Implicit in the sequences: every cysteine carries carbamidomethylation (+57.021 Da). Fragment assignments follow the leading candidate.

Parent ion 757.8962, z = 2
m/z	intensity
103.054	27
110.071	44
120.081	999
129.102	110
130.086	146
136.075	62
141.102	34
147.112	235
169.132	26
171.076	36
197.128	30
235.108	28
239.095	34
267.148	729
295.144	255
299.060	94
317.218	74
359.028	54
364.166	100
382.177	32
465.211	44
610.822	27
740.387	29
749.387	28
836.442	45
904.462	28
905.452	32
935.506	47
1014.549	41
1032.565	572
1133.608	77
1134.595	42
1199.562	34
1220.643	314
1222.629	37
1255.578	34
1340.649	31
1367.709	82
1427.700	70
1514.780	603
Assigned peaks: y1 +K 147.112; y9 935.506; y10 +P 1032.565; y11 +T 1133.608; y12 +S 1220.643; y12^2 610.822; y13 +F 1367.709; b2 +FF 295.144; b3 +S 382.177; y1-H2O 129.102; y1-NH3 130.086; y10-H2O 1014.549; b3-H2O 364.166; b4-H2O 465.211; a2 267.148; precursor-NH3^2 749.387; precursor 1514.780; int. FS 235.108; immonium F 120.081
Likeliest peptide: FFSTPITLGPEGVK plus a sodium ion in place of a proton (+21.982 Da), site not determined (low)

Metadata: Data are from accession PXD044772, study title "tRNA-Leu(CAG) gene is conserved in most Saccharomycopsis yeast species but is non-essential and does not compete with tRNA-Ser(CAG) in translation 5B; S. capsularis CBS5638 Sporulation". This sample is of Saccharomycopsis capsularis origin. Experimental condition: strain: CBS5638; material: cells; treatment: sporulation; time: 24 days; medium: YM agar. Peptides were generated by digestion with trypsin. Tandem mass spectra were obtained on Q Exactive. The software merged each recognised isotope cluster into one peak at charge 1.